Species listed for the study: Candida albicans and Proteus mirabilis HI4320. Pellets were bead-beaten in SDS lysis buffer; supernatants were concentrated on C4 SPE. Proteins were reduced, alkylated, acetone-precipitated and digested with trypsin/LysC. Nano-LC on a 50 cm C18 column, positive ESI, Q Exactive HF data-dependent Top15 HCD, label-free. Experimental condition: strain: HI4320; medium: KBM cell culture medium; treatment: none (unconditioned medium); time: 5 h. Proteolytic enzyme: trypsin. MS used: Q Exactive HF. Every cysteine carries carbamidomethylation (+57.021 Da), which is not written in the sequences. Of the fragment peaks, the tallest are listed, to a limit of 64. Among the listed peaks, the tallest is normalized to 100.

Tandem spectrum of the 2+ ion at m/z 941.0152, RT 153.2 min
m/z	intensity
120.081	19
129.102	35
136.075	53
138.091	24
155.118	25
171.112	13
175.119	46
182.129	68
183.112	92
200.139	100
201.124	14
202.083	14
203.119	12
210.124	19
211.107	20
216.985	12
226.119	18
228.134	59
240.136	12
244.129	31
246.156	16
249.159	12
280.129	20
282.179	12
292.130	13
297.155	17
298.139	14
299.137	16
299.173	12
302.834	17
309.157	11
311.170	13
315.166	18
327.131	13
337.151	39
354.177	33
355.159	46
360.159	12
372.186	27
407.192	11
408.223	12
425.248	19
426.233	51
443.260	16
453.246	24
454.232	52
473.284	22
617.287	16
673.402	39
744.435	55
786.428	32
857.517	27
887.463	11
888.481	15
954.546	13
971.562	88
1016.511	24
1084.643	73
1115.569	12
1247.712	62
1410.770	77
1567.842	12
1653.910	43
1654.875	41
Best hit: QVSGVYYINLASLNIAR, probability 0.99
Modified residues: none; Elemental formula: C85H137N23O25; Organism: Proteus mirabilis
Peak identities:
immonium Y 136.08
y1 175.12
int. SL-H2O 183.11
a2 200.14
int. SL 201.12
b2-H2O 210.12
b2-NH3 211.11
int. VSG-H2O 226.12
b2 228.13
int. VSG 244.13
y2 246.16
b3-H2O 297.16
b3-NH3 298.14
int. YY-CO 299.14
int. NLA 299.17
b3 315.17
int. YY 327.13
b4-H2O 354.18
b4-NH3 355.16
b4 372.19
int. SGVY 407.19
b5-H2O 453.25
b5-NH3 454.23
y4 473.28
b6-NH3 617.29
y6 673.40
y7 744.44
y8 857.52
y9-NH3 954.55
y9 971.56
y10 1084.64
y11 1247.71
y12 1410.77
y15 1653.91